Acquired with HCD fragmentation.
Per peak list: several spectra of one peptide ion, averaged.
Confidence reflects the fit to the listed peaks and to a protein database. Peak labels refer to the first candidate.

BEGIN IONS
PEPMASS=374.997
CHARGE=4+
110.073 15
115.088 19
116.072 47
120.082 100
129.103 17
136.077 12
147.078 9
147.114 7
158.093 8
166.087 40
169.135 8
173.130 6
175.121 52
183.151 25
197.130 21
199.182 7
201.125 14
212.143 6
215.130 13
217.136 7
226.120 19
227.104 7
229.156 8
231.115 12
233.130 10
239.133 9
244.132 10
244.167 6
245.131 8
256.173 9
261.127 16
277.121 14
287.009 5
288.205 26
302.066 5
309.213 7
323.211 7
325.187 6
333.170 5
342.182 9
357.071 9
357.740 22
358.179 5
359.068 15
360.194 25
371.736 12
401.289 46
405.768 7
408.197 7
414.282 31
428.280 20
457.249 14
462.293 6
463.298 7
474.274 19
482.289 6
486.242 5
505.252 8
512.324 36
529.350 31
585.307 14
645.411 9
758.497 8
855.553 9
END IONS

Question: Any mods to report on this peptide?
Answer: Modifications to report: none.

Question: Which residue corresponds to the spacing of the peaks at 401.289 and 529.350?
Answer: That is a gap of 128.061, so it matches glutamine (Q) (residue mass 128.059).

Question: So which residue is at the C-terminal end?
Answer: R, arginine.

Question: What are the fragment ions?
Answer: 175.121 is y1 +R | 288.205 is y2 +L | 401.289 is y3 +L | 529.350 is y4 +Q | 129.103 is b2++ +KK | 645.411 is b5 +QFL | 323.211 is b5++ | 371.736 is b6++ +P | 855.553 is b7 +L | 428.280 is b7++ | 158.093 is y1-NH3 | 512.324 is y4-NH3 | 120.082 is Imm-F

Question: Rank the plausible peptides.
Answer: {"KKQFLPLIQLLR": "99%"}

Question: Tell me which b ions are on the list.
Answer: b2, b5, b6 and b7.

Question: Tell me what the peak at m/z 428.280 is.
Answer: The peak at m/z 428.280 is assigned to b7++, which represents the first 7 residues (KKQFLPL), charge 2+.

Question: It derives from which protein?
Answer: Exopolyphosphatase (ppx, P0AFL6), residues 429 to 440.

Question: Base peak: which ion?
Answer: The peak at m/z 120.082 belongs to Imm-F, i.e. the immonium ion of phenylalanine.